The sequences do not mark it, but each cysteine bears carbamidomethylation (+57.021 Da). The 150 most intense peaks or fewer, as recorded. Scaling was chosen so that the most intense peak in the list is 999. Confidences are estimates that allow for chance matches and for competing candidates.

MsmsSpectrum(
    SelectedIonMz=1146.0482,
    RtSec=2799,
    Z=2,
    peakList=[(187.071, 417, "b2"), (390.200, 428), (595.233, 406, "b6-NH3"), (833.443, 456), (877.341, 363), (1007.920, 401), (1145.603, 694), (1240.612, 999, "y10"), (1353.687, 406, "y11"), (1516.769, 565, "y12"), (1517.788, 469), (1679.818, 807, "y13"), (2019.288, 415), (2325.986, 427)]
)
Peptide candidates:
1. DANPDVYYIYLMDTLDIEK: 0.90
Modified residues: none
Mass error: +4.5 ppm
Backbone bonds with an ion: 5 of 18
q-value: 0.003
Measured neutral mass: 2290.082 Da
Residues the ladder does not order: D1-A2, N3-V6, Y10-K19

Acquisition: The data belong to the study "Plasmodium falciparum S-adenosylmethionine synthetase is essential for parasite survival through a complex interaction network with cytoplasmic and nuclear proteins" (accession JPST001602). The sample: organism: Plasmodium falciparum; strain: NF54; extract: streptavidin pull-down of biotinylated proteins; method: nanoLC-MS/MS Orbitrap Exploris 480 DDA positive mode. Protease used: trypsin. Method used for fragmentation: HCD.